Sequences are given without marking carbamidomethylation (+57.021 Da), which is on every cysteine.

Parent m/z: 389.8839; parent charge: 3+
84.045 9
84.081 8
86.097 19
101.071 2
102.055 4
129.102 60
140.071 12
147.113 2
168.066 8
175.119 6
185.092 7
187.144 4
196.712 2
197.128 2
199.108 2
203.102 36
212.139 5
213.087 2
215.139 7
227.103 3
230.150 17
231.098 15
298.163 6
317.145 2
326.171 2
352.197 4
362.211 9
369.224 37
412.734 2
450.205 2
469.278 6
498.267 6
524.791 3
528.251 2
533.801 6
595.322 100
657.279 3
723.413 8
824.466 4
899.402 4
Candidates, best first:
  TELTKPEPPR, 99%
Mods: none
Molecular formula: C51H86N14O17
Calculated mass: 1166.6295 Da
Error: +0.3 ppm
Explained intensity: 76%
Bonds covered: 8 of 9
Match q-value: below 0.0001
Organism: Sordaria macrospora
Neutral mass: 1166.630 Da
Peak identities:
84.045 9 imm. E-H2O
84.081 8 imm. K-NH3
86.097 19 imm. L/I
101.071 2 unassigned
102.055 4 imm. E
129.102 60 unassigned
140.071 12 unassigned
147.113 2 unassigned
168.066 8 unassigned
175.119 6 y1
185.092 7 unassigned
187.144 4 int(LT-CO)
196.712 2 unassigned
197.128 2 int(LT-H2O)
199.108 2 int(PE-CO)
203.102 36 a2
212.139 5 int(TK-H2O)
213.087 2 b2-H2O
215.139 7 int(LT)
227.103 3 int(PE)
230.150 17 int(TK)
231.098 15 b2
298.163 6 y5++
317.145 2 unassigned
326.171 2 b3-H2O
352.197 4 y3-NH3
362.211 9 y6++
369.224 37 y3
412.734 2 y7++
450.205 2 unassigned
469.278 6 y8++
498.267 6 y4
524.791 3 y9-H2O++
528.251 2 unassigned
533.801 6 y9++
595.322 100 y5
657.279 3 unassigned
723.413 8 y6
824.466 4 y7
899.402 4 unassigned

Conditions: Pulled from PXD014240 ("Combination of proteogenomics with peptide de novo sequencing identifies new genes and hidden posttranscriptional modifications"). The sample originates from Sordaria macrospora. Conditions of this sample: strain: R19027 (wild type); genotype: wild type; genome: PRJNA391581; material: mycelium; time: 7 days; medium: BMM liquid medium; method: trypsin digestion, pH 8. Proteins were proteolysed with trypsin.